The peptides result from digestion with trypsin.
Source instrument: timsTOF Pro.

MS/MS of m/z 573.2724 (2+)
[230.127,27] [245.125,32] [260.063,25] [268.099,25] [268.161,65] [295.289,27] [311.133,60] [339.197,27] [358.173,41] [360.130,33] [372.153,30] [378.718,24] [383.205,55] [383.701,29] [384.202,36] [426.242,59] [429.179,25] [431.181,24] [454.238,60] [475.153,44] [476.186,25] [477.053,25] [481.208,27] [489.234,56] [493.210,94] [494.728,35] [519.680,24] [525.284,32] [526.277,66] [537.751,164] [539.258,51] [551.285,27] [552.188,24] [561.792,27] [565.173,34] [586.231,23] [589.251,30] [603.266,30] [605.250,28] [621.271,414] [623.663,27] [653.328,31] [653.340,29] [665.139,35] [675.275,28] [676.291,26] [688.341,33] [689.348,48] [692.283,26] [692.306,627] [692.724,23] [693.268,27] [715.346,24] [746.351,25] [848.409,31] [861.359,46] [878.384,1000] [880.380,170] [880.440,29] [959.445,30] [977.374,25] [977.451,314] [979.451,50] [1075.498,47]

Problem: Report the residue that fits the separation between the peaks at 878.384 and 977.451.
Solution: The gap is 99.067, which matches valine (V), residue mass 99.068.

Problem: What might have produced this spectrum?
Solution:
- APVWAQC(cam)ASR (prob. 0.99)

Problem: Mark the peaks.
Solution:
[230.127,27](unknown) [245.125,32](y(2)-17) [260.063,25](unknown) [268.099,25](unknown) [268.161,65](b(3)) [295.289,27](unknown) [311.133,60](y(5)^2) [339.197,27](unknown) [358.173,41](unknown) [360.130,33](int AQC(cam)) [372.153,30](unknown) [378.718,24](unknown) [383.205,55](int PVW) [383.701,29](unknown) [384.202,36](unknown) [426.242,59](a(4)) [429.179,25](unknown) [431.181,24](y(7)-17^2) [454.238,60](b(4)) [475.153,44](unknown) [476.186,25](y(4)-17) [477.053,25](unknown) [481.208,27](unknown) [489.234,56](y(8)^2) [493.210,94](y(4)) [494.728,35](unknown) [519.680,24](unknown) [525.284,32](b(5)) [526.277,66](unknown) [537.751,164](y(9)^2) [539.258,51](unknown) [551.285,27](unknown) [552.188,24](unknown) [561.792,27](unknown) [565.173,34](unknown) [586.231,23](unknown) [589.251,30](unknown) [603.266,30](y(5)-18) [605.250,28](unknown) [621.271,414](y(5)) [623.663,27](unknown) [653.328,31](unknown) [653.340,29](b(6)) [665.139,35](unknown) [675.275,28](y(6)-17) [676.291,26](unknown) [688.341,33](unknown) [689.348,48](unknown) [692.283,26](unknown) [692.306,627](y(6)) [692.724,23](unknown) [693.268,27](unknown) [715.346,24](unknown) [746.351,25](unknown) [848.409,31](unknown) [861.359,46](y(7)-17) [878.384,1000](y(7)) [880.380,170](unknown) [880.440,29](unknown) [959.445,30](y(8)-18) [977.374,25](unknown) [977.451,314](y(8)) [979.451,50](unknown) [1075.498,47](unknown)

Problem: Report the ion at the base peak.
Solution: That's y(7) at m/z 878.384, in other words the last 7 residues (WAQCASR), charge 1+.

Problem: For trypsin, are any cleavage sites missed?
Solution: No site was missed.